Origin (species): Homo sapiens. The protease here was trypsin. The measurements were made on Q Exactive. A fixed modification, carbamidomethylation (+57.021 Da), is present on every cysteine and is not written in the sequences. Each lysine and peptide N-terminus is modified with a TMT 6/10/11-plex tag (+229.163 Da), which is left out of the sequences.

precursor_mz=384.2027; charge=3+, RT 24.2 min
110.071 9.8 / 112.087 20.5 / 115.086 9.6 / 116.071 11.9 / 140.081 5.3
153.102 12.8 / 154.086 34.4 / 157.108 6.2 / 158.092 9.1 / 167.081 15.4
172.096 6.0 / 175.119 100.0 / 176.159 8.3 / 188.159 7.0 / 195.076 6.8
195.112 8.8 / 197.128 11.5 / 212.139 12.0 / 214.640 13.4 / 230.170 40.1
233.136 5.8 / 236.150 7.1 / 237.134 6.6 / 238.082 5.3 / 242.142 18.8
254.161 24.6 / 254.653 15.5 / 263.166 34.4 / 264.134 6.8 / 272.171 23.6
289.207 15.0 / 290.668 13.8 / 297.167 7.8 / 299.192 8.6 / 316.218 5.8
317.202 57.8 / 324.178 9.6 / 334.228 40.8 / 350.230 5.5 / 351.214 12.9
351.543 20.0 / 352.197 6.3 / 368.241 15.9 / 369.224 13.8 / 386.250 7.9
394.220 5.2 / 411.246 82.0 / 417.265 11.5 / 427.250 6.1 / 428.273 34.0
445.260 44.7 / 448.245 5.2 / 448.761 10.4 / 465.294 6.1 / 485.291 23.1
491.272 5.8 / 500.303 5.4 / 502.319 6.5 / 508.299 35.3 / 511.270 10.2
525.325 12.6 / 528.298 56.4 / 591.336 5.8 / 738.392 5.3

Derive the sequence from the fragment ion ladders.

The neutral mass of the precursor (m/z 384.2027, 3+) is 1149.586 Da.

y series, C-terminal end first, starting from the mass of water plus a proton (19.018):
y1 175.119: +156.101 = R
y3 428.273: +253.154 = perhaps P + R (order unknown)
y4 525.325: +97.052 = P
Spacing between the final y ion and MH+: 625.27 = a gap, left open

b ions: N-terminus first, starting mass one proton (1.007):
b1 317.202: +316.195 = S with the terminal +229.16
b2 445.260: +128.058 = Q

Joining the ladders at b 445.260 and y 525.325: 181.02 = T(+79.97)

Putting the steps together: SQT(+79.97)P[gap 253.154]R. This is not a full sequence.

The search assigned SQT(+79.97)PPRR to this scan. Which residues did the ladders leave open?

253.154 Da is PR, whose residues add up to 253.154.
Total: 1149.586 Da calculated, 1149.586 Da from the precursor.

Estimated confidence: near certain
Identified fragments:
175.119: y1
428.273: y3
214.640: y3++
525.325: y4
263.166: y4++
317.202: b1
445.260: b2
157.108: y1-H2O
158.092: y1-NH3
411.246: y3-NH3
508.299: y4-NH3
254.653: y4-NH3++
427.250: b2-H2O
528.298: b3-H3PO4
289.207: a1
417.265: a2
351.543: p-H3PO4+++
195.112: PP internal
254.161: PR internal
351.214: PPR internal
112.087: Imm-R-NH3
230.170: tag ion